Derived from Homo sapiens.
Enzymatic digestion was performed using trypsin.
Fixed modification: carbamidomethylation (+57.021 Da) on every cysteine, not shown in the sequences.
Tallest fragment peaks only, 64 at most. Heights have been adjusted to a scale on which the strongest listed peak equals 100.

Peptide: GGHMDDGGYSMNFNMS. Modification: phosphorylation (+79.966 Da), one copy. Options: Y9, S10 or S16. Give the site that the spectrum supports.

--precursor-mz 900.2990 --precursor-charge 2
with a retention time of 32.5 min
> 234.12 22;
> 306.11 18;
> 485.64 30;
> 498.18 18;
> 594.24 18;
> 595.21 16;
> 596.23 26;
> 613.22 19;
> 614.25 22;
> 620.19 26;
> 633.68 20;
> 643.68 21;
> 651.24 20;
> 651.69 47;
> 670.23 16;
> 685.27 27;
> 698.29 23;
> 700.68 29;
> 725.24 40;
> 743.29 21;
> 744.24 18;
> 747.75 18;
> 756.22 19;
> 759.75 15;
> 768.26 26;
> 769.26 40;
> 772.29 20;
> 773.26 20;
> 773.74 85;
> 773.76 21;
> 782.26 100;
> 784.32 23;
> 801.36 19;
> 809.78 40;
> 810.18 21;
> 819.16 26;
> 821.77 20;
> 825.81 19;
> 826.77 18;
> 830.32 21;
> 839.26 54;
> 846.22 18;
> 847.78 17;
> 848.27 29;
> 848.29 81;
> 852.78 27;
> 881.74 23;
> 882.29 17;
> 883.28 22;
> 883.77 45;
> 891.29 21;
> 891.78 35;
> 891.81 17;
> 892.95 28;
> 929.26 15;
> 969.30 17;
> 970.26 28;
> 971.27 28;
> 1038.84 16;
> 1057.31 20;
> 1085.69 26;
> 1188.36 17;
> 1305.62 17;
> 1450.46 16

The modification is assigned to Y9: GGHMDDGGY(ph)SMNFNMS. Compatible with b9^2 at 485.64, y7 at 830.32 and b9 at 970.26: Y9. Not compatible: S10. b12^2 at 651.69, b13^2 at 725.24 and b14^2 at 782.26 can be explained by Y9 but not by S16.

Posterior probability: 0.99
Assignments: b9^2 = 485.64, b5 = 498.18, y5-18 = 594.24, y5-17 = 595.21, b12^2 = 651.69, b7 = 670.23, b13^2 = 725.24, y6 = 743.29, b14-18^2 = 773.26, b14-17^2 = 773.74, b14-18^2 13C = 773.76, b14^2 = 782.26, y7 = 830.32, b15-17^2 = 839.26, b15^2 = 847.78, b15^2 13C = 848.27, precursor-18^2 = 891.29, precursor-17^2 = 891.78, b9 = 970.26, b9 13C = 971.27, b10 = 1057.31, b11 = 1188.36